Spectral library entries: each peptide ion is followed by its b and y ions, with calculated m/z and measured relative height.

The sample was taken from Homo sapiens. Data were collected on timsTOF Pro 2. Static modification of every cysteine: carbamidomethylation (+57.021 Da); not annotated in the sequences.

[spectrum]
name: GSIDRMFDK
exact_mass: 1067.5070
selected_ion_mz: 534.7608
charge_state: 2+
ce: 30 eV
         m/e         RA %   annotation
======================================
     262.140          100           y2
     529.273           45           b5
     660.313           62           b6
     696.350           77           y5
     807.382           57           b7
     811.377           54           y6
     922.409           54           b8
     924.461           32           y7

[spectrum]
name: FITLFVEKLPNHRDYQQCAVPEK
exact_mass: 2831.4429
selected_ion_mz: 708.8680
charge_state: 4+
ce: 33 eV
         m/e         RA %   annotation
======================================
     261.160           46           b2
     276.155           45           y2
     362.207          100           b3
     373.208           58           y3
     472.277           18           y4
     475.292           40           b4
     543.314            6           y5
     622.360           23           b5
     651.876           46        b11++
     850.471           13           b7
     871.407           52        y14++
     927.949           50        y15++
     991.997           29        y16++
    1056.518           57        y17++
    1181.094           46        b19++

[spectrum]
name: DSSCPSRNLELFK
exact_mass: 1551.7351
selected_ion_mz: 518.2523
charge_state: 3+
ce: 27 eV
         m/e         RA %   annotation
======================================
     294.181           29           y2
     407.265           35           y3
     536.308           66           y4
     552.314          100         y9++
     632.329           58        y10++
     675.845           82        y11++
     719.361           26        y12++
     763.435           22           y6
    1103.621            4           y9

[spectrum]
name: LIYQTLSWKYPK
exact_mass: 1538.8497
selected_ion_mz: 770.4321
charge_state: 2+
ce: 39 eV
         m/e         RA %   annotation
======================================
     244.166           85           y2
     407.229           80           y3
     535.324           99           y4
     619.345           51           b5
     721.403            8           y5
     732.429           61           b6
     808.435           76           y6
     921.519          100           y7
    1022.567           52           y8
    1133.635           48           b9
    1150.625           57           y9
    1296.699           60          b10
    1313.689           48          y10
    1393.751           28          b11
    1426.773           38          y11

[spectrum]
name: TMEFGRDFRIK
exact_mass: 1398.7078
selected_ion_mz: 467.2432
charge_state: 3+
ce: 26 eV
         m/e         RA %   annotation
======================================
     362.138           10           b3
     446.262           11         y7++
     519.796           25         y8++
     563.366           38           y4
     584.317          100         y9++
     649.837           21        y10++
     678.393            7           y5

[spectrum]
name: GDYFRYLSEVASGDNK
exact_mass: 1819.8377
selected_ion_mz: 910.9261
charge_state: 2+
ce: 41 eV
         m/e         RA %   annotation
======================================
     261.156           13           y2
     336.119           63           b3
     376.183           44           y3
     433.204           26           y4
     520.236          100           y5
     591.273           46           y6
     639.289           55           b5
     690.342           25           y7
     802.352           20           b6
     819.384           25           y8
     906.416           36           y9
     915.436            7           b7
    1002.468           42           b8
    1019.500           24          y10
    1131.510           31           b9
    1182.564           45          y11
    1230.579           25          b10
    1301.616           34          b11
    1338.665           28          y12
    1388.648           38          b12
    1445.670           32          b13
    1560.697           39          b14

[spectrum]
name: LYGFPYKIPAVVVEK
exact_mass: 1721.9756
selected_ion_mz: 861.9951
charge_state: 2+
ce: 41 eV
         m/e         RA %   annotation
======================================
     276.155           31           y2
     277.155           50           b2
     334.176           47           b3
     375.224           39           y3
     481.245          100           b4
     573.361           49           y5
     741.361           36           b6
     741.451           43           y7
     854.535           34           y8
     982.540           29           b8
     982.630            4           y9
    1242.746           18          y11
    1249.698           31          b11
    1348.766           22          b12
    1446.836           19          y13
    1447.835           28          b13
    1576.877           17          b14

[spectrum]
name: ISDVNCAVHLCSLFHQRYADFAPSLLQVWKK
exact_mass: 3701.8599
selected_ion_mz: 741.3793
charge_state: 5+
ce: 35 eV
         m/e         RA %   annotation
======================================
     316.150          100           b3
     401.253           52         y6++
     415.219           62           b4
     457.795           55         y7++
     461.287           33           y3
     501.311           28         y8++
     549.837           75         y9++
     560.355           50           y4
     658.890           33        y11++
     688.414           36           y5
     801.498           65           y6
     914.582           40           y7
    1001.614           24           y8
    1044.063           79        y17++
    1098.667           25           y9
    1169.704            8          y10
    1194.055           29        b20++
    1269.571           19          b11
    1297.670           37        y21++
    1356.604           45          b12
    1621.797           24        b28++

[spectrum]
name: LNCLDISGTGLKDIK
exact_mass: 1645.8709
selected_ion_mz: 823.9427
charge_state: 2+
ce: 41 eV
         m/e         RA %   annotation
======================================
     260.197           53           y2
     375.224           87           y3
     388.165           44           b3
     501.249           67           b4
     503.319           71           y4
     616.276           73           b5
     673.424           43           y6
     729.360           45           b6
     774.472           24           y7
     816.392           18           b7
     831.493          100           y8
     918.525           75           y9
    1031.609           36          y10
    1146.636           34          y11
    1259.721           46          y12
    1387.689           18          b13
    1419.751           41          y13